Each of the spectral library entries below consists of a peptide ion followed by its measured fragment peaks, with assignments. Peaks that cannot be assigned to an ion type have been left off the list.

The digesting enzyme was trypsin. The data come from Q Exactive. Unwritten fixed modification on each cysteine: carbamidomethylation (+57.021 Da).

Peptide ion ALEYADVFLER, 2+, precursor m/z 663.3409
102.05  13 = immonium E
112.09  2 = immonium R-NH3
120.08  16 = immonium F
136.08  36 = immonium Y
157.13  100 = a2
158.09  2 = y1-NH3
175.12  31 = y1
185.13  58 = b2
187.11  2 = int. DV-CO
207.11  4 = int. YA-CO
215.10  2 = int. DV
215.14  6 = int. LE-CO
219.15  2 = int. VF-CO
233.16  4 = int. FL-CO
235.11  4 = int. YA
243.13  10 = int. LE
247.14  1 = int. VF
261.16  3 = int. FL
265.12  14 = int. EY-CO
275.10  2 = int. EY-H2O
286.14  2 = int. ADV
293.11  1 = int. EY
296.16  1 = b3-H2O
304.16  5 = y2
314.17  12 = b3
350.13  4 = int. YAD
362.17  6 = int. DVF
400.22  5 = y3-NH3
406.20  1 = int. LEY
417.25  8 = y3
433.21  2 = int. ADVF
547.29  3 = y4-NH3
564.31  24 = y4
778.41  34 = y6
849.44  53 = y7
1012.50  53 = y8
1123.54  5 = y9-H2O
1141.55  24 = y9
Estimated probability: 0.99

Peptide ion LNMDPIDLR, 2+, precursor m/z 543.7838
104.05  4 = immonium M
158.09  3 = y1-NH3
175.12  18 = y1
183.15  6 = int. PI-CO
200.14  6 = a2
211.11  12 = b2-NH3
211.14  2 = int. PI
218.10  3 = int. NM-CO
228.13  25 = b2
246.09  4 = int. NM
247.07  1 = int. MD
271.18  3 = y2-NH3
288.20  72 = y2
326.17  9 = int. DPI
342.15  4 = b3-NH3
361.12  2 = int. NMD
386.20  3 = y3-NH3
403.23  5 = y3
516.31  3 = y4
595.35  2 = y5-H2O
596.34  5 = y5-NH3
613.36  100 = y5
728.39  9 = y6
859.43  10 = y7
973.47  5 = y8
Estimated probability: 0.99